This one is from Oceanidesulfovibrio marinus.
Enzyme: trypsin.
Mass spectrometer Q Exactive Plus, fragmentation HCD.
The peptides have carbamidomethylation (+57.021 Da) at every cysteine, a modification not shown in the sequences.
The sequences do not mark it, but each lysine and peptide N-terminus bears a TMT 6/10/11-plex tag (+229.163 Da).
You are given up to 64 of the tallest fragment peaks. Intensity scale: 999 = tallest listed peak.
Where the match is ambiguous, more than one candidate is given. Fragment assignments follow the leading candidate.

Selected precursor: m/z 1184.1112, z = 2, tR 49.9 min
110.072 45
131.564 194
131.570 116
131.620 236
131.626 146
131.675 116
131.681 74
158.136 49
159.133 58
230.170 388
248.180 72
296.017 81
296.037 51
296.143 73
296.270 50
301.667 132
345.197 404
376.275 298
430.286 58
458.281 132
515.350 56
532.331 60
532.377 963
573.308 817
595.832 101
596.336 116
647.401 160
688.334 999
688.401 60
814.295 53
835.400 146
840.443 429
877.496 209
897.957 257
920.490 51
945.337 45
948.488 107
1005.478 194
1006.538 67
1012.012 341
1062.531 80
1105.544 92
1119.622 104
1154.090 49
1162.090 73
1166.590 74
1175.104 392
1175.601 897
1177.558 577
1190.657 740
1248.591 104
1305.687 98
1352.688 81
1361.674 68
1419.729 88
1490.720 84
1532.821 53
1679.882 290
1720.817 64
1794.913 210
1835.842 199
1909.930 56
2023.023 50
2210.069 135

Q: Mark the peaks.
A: 376.28: y1, 532.38: y2, 647.40: y3, 877.50: y5, 1006.54: y6, 1119.62: y7, 1190.66: y8, 595.83: y8^2+, 1305.69: y9, 1419.73: y10, 1532.82: y11, 1679.88: y12, 840.44: y12^2+, 1794.91: y13, 897.96: y13^2+, 1909.93: y14, 2023.02: y15, 1012.01: y15^2+, 345.20: b1, 458.28: b2, 573.31: b3, 688.33: b4, 835.40: b5, 948.49: b6, 1062.53: b7, 1177.56: b8, 1248.59: b9, 1361.67: b10, 1490.72: b11, 1720.82: b13, 1835.84: b14, 515.35: y2-NH3, 430.29: a2, 920.49: a6, 1175.10: p-H2O^2+, 1175.60: p-NH3^2+, 230.17: whole tag, 596.34: y8^2+ isotope

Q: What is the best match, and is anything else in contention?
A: DIDDFLNDALETEDRK
Confidence: firm

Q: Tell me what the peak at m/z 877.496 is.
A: It is y5 at m/z 877.496: the last 5 residues (TEDRK), charge 1+.